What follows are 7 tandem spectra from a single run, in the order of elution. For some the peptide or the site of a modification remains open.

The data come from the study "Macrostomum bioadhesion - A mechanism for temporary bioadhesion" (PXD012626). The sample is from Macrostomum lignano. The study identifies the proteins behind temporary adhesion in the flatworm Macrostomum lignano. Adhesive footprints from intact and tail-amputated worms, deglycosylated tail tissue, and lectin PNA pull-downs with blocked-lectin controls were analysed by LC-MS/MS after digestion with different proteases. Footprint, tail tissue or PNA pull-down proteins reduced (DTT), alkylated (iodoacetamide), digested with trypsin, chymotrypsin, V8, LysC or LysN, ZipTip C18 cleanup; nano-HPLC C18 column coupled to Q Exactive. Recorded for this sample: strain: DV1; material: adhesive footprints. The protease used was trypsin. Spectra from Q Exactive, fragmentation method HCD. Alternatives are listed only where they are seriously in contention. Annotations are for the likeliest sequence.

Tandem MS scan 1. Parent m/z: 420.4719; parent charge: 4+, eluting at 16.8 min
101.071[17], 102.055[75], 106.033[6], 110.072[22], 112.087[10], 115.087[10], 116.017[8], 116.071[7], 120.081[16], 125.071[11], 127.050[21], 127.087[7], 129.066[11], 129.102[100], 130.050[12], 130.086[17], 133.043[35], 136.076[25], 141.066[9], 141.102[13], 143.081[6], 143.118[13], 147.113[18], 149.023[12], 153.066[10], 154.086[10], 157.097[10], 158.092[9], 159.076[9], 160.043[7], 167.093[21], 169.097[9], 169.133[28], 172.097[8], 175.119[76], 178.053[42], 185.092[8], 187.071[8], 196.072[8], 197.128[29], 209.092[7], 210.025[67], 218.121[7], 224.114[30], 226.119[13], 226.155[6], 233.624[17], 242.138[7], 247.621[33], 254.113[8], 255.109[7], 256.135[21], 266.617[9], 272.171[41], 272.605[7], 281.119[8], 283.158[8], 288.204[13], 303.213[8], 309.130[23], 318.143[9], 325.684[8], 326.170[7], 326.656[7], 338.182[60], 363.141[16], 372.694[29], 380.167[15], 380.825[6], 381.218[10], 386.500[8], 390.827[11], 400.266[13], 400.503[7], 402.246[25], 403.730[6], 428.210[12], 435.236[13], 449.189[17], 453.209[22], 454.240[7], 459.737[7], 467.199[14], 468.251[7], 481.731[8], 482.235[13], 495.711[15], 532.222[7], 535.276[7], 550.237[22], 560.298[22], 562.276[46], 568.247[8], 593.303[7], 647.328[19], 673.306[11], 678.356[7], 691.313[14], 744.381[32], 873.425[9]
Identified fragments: 175.119 -> y1 +R, 272.171 -> y2 +P, 400.266 -> y3 +K, 560.298 -> y4 +C[Carbamidomethyl], 647.328 -> y5 +S, 744.381 -> y6 +P, 372.694 -> y6²⁺, 873.425 -> y7 +E, 535.276 -> y9²⁺ +PV, 256.135 -> b4²⁺, 403.730 -> b7²⁺ +VPV, 468.251 -> b8²⁺ +E, 158.092 -> y1-NH3, 428.210 -> y7-H2O²⁺, 247.621 -> b4-NH3²⁺, 593.303 -> b5-NH3, 459.737 -> b8-NH3²⁺, 326.170 -> int PVE, 482.235 -> int STH[Carbamidomethyl]V, 102.055 -> immonium E, 110.072 -> immonium H, 112.087 -> immonium R-NH3, 133.043 -> immonium C(cam)
Proposed sequence: KSTH[Carbamidomethyl]VPVEPSC[Carbamidomethyl]KPR (confidence 60%); alternatively [Carbamidomethyl]-KSTHVPVEPSC[Carbamidomethyl]KPR (confidence 5%)
The fragments leave the site open.

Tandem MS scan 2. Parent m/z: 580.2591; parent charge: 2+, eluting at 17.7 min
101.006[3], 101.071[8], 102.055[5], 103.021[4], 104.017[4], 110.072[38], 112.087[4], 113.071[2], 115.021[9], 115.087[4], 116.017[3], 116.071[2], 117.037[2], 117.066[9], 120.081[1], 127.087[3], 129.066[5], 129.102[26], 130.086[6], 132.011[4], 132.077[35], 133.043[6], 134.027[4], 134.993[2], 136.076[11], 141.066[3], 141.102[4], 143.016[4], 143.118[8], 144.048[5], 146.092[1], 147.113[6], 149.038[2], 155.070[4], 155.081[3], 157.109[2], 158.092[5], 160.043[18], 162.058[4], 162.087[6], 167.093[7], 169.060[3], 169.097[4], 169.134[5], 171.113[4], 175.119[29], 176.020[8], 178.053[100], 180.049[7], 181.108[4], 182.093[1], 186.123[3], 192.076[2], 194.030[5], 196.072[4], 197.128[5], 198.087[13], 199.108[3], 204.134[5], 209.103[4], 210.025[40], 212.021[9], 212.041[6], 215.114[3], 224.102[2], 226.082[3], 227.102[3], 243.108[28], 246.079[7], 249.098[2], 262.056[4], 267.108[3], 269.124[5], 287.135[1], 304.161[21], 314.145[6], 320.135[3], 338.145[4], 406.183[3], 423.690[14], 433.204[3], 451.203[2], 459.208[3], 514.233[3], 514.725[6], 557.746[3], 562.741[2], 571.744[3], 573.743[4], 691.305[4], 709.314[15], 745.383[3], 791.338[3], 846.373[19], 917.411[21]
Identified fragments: 175.119 -> y1 +R, 304.161 -> y2 +E, 433.204 -> y3 +E, 709.314 -> y5 +EF, 846.373 -> y6 +H, 423.690 -> y6²⁺, 917.411 -> y7 +A, 459.208 -> y7²⁺, 243.108 -> b2 +[Carbamidomethyl]-GQ, 314.145 -> b3 +A, 451.203 -> b4 +H, 157.109 -> y1-H2O, 158.092 -> y1-NH3, 287.135 -> y2-NH3, 691.305 -> y5-H2O, 514.233 -> y8-H2O²⁺, 514.725 -> y8-NH3²⁺, 226.082 -> b2-NH3, 215.114 -> a2, 571.744 -> prec-NH3²⁺, 320.135 -> int AHE-H2O, 338.145 -> int AHE, 101.071 -> immonium Q, 102.055 -> immonium E, 110.072 -> immonium H, 112.087 -> immonium R-NH3, 120.081 -> immonium F
Proposed sequence: [Carbamidomethyl]-GQAHEFEER (confidence 65%)

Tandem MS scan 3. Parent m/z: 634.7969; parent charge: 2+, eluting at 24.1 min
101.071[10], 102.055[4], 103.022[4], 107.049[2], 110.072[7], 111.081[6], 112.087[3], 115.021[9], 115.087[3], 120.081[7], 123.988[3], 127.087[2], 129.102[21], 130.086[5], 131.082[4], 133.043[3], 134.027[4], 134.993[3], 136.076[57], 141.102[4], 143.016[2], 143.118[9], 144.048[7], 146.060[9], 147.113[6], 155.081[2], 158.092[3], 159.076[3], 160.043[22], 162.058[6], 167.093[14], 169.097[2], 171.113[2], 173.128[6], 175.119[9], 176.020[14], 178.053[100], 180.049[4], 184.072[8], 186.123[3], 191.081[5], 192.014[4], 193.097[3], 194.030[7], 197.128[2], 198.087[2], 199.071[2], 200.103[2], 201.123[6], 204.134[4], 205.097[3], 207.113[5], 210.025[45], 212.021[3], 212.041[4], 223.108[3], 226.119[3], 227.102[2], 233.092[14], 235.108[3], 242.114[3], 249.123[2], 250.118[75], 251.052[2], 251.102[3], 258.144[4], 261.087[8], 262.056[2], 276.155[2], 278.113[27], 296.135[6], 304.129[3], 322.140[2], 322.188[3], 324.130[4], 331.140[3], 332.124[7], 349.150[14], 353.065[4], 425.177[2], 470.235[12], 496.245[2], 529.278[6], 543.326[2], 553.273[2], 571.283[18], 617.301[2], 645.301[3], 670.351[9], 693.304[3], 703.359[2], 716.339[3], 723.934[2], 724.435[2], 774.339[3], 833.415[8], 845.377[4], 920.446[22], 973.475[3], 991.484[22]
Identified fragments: 147.113 -> y1 +K, 276.155 -> y2 +E, 470.235 -> y3 +H[Carbamidomethyl], 571.283 -> y4 +T, 670.351 -> y5 +V, 833.415 -> y6 +Y, 920.446 -> y7 +S, 991.484 -> y8 +A, 496.245 -> y8²⁺, 278.113 -> b2 +NY, 349.150 -> b3 +A, 129.102 -> y1-H2O, 130.086 -> y1-NH3, 258.144 -> y2-H2O, 553.273 -> y4-H2O, 973.475 -> y8-H2O, 261.087 -> b2-NH3, 331.140 -> b3-H2O, 332.124 -> b3-NH3, 250.118 -> a2, 304.129 -> int YAS-H2O, 322.140 -> int YAS, 425.177 -> int TH[Carbamidomethyl]E, 102.055 -> immonium E, 110.072 -> immonium H, 136.076 -> immonium Y
Proposed sequence: NYASYVTH[Carbamidomethyl]EK (confidence 75%)

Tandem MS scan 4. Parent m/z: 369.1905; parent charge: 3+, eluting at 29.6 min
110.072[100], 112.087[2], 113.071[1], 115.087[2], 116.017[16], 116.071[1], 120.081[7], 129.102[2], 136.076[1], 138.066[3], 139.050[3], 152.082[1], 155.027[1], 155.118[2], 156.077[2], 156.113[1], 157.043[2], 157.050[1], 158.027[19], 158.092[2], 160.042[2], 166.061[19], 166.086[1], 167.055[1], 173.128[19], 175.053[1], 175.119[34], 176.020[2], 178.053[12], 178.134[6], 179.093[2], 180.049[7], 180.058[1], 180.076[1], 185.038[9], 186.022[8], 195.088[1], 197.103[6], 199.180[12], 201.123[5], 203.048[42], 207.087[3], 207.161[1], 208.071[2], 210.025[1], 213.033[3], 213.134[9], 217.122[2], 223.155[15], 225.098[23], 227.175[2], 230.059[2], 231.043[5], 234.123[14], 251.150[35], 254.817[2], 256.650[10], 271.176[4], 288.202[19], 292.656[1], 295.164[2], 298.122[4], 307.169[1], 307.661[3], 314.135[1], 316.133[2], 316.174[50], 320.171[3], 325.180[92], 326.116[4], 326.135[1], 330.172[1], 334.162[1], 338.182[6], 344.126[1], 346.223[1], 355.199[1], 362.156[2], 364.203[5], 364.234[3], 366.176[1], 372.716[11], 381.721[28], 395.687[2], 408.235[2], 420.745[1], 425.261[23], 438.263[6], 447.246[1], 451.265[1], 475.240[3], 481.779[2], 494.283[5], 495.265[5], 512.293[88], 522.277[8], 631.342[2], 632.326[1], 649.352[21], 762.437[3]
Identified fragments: 175.119 -> y1 +R, 288.202 -> y2 +I, 425.261 -> y3 +H, 213.134 -> y3²⁺, 512.293 -> y4 +S, 256.650 -> y4²⁺, 649.352 -> y5 +H, 325.180 -> y5²⁺, 762.437 -> y6 +L, 381.721 -> y6²⁺, 254.817 -> y6³⁺, 438.263 -> y7²⁺ +L, 481.779 -> y8²⁺ +S, 231.043 -> b2 +C[Pyro-carbamidomethyl]S, 344.126 -> b3 +L, 158.092 -> y1-NH3, 271.176 -> y2-NH3, 408.235 -> y3-NH3, 494.283 -> y4-H2O, 495.265 -> y4-NH3, 631.342 -> y5-H2O, 632.326 -> y5-NH3, 316.174 -> y5-H2O²⁺, 372.716 -> y6-H2O²⁺, 213.033 -> b2-H2O, 326.116 -> b3-H2O, 116.017 -> a1, 203.048 -> a2, 316.133 -> a3, 173.128 -> int SL-CO, 197.103 -> int HS-CO, 199.180 -> int LL-CO, 201.123 -> int SL, 207.087 -> int HS-H2O, 223.155 -> int LH-CO, 225.098 -> int HS, 227.175 -> int LL, 251.150 -> int LH, 320.171 -> int LHS-H2O, 338.182 -> int LHS, 362.156 -> int HSH, 364.234 -> int LLH, 451.265 -> int SLLH, 475.240 -> int LHSH, 110.072 -> immonium H, 112.087 -> immonium R-NH3
Proposed sequence: C[Pyro-carbamidomethyl]SLLHSHIR (confidence 90%)

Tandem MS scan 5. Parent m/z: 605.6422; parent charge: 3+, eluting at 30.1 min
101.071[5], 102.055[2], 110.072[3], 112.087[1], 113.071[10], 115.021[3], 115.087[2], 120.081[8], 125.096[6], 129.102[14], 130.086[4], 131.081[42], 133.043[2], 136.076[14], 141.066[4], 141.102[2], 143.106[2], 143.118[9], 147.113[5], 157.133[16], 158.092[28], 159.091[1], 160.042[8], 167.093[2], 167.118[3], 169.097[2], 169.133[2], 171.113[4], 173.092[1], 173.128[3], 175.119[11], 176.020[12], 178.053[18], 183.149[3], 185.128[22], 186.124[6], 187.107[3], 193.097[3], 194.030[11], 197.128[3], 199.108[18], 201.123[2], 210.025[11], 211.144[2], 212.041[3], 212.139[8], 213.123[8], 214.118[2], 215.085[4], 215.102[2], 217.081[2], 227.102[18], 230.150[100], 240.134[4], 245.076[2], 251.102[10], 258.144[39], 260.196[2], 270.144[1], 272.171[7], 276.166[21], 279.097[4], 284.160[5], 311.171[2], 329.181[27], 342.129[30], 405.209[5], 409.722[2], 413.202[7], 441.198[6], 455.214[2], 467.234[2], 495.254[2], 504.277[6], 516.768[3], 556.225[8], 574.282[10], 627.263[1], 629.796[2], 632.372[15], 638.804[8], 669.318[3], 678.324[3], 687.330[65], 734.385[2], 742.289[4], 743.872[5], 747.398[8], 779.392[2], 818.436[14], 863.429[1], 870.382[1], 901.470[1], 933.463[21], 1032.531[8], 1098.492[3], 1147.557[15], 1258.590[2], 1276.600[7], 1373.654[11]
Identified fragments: 175.119 -> y1 +R, 276.166 -> y2 +T, 405.209 -> y3 +E, 504.277 -> y4 +V, 632.372 -> y5 +K, 747.398 -> y6 +D, 818.436 -> y7 +A, 409.722 -> y7²⁺, 933.463 -> y8 +D, 467.234 -> y8²⁺, 1032.531 -> y9 +V, 516.768 -> y9²⁺, 1147.557 -> y10 +D, 574.282 -> y10²⁺, 1276.600 -> y11 +E, 638.804 -> y11²⁺, 1373.654 -> y12 +P, 687.330 -> y12²⁺, 743.872 -> y13²⁺ +L, 779.392 -> y14²⁺ +A, 258.144 -> b2 +[Carbamidomethyl]-TV, 329.181 -> b3 +A, 158.092 -> y1-NH3, 1258.590 -> y11-H2O, 629.796 -> y11-H2O²⁺, 678.324 -> y12-H2O²⁺, 240.134 -> b2-H2O, 311.171 -> b3-H2O, 131.081 -> a1, 230.150 -> a2, 143.118 -> int VA-CO, 157.133 -> int AL-CO, 171.113 -> int VA, 183.149 -> int LP-CO, 185.128 -> int AL, 187.107 -> int DV-CO, 199.108 -> int PE-CO, 211.144 -> int LP, 215.102 -> int DV, 217.081 -> int ED-CO, 227.102 -> int PE, 245.076 -> int ED, 342.129 -> int PED, 441.198 -> int PEDV, 455.214 -> int LPED, 556.225 -> int PEDVD, 627.263 -> int PEDVDA, 102.055 -> immonium E, 112.087 -> immonium R-NH3
Proposed sequence: [Carbamidomethyl]-TVALPEDVDADKVETR (confidence 70%)

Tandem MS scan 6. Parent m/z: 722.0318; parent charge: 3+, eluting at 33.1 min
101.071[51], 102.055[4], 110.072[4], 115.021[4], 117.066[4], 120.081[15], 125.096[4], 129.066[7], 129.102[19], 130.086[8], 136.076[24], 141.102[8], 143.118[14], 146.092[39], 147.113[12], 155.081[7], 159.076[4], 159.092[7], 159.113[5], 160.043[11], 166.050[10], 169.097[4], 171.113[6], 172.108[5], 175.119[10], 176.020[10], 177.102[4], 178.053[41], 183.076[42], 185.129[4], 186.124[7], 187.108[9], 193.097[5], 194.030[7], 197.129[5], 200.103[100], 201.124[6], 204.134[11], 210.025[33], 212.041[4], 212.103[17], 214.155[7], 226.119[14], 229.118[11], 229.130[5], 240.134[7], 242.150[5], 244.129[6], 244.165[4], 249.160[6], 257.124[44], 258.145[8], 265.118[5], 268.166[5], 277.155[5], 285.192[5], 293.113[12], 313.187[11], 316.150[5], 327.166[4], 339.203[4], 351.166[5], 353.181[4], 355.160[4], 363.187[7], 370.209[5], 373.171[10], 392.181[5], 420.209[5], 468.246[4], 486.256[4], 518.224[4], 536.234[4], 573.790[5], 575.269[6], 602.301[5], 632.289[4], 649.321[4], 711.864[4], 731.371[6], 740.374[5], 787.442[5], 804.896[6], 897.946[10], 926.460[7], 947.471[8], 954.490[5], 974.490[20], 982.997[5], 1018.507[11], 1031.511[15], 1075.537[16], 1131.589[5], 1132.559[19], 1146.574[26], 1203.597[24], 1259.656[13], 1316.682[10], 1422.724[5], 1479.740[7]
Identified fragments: 147.113 -> y1 +K, 363.187 -> y3 +SE, 575.269 -> y5 +PD, 731.371 -> y6 +R, 974.490 -> y9 +GSV, 1075.537 -> y10 +T, 1146.574 -> y11 +A, 573.790 -> y11²⁺, 1259.656 -> y12 +L, 1422.724 -> y13 +Y, 711.864 -> y13²⁺, 804.896 -> y14²⁺ +E[Carbamidomethyl], 897.946 -> y16²⁺ +SV, 926.460 -> y17²⁺ +G, 982.997 -> y18²⁺ +I, 200.103 -> b2 +AQ, 313.187 -> b3 +I, 370.209 -> b4 +G, 129.102 -> y1-H2O, 130.086 -> y1-NH3, 258.145 -> y2-H2O, 183.076 -> b2-NH3, 353.181 -> b4-NH3, 172.108 -> a2, 285.192 -> a3, 226.119 -> int GSV-H2O, 244.129 -> int GSV, 355.160 -> int SVE[Carbamidomethyl]-H2O, 373.171 -> int SVE[Carbamidomethyl], 536.234 -> int SVE[Carbamidomethyl]Y, 101.071 -> immonium Q, 102.055 -> immonium E, 136.076 -> immonium Y
Proposed sequence: AQIGSVE[Carbamidomethyl]YLATGSVRPDSEK (confidence 30%); alternatively AQIGSVEYLATGSVRPD[Carbamidomethyl]SEK (confidence 20%)
The fragments leave the site open.

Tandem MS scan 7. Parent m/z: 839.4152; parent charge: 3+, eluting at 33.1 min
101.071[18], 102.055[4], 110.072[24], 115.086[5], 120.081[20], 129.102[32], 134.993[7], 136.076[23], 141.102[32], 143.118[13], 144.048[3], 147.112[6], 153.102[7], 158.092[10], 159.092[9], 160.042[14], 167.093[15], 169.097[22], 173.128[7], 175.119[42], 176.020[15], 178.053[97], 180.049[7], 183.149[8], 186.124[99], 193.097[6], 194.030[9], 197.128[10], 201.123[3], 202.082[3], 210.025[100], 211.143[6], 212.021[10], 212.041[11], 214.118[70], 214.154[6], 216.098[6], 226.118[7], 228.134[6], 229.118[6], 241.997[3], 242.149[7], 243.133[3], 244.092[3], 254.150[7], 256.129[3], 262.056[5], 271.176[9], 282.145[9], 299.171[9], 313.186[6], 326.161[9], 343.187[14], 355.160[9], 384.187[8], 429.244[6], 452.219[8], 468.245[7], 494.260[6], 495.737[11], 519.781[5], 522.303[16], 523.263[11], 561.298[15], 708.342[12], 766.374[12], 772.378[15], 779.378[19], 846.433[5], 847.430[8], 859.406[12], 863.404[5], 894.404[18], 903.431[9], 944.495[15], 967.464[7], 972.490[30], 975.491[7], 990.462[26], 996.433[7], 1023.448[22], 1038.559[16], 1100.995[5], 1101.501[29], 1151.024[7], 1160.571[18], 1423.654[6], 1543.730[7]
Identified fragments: 175.119 -> y1 +R, 522.303 -> y4 +TVF, 766.374 -> y6 +ED, 903.431 -> y7 +H, 452.219 -> y7²⁺, 990.462 -> y8 +S, 495.737 -> y8²⁺, 1160.571 -> y10 +GL, 343.187 -> b2 +WR, 772.378 -> b7, 859.406 -> b8 +S, 972.490 -> b9 +L, 158.092 -> y1-NH3, 326.161 -> b2-NH3, 944.495 -> a9, 256.129 -> int PAS, 299.171 -> int QGL, 384.187 -> int PASQ, 101.071 -> immonium Q, 102.055 -> immonium E, 110.072 -> immonium H, 120.081 -> immonium F, 159.092 -> immonium W
Proposed sequence: WRPSTSGSLPASQGLSHEDTVFR with an M+1 precursor (confidence 90%)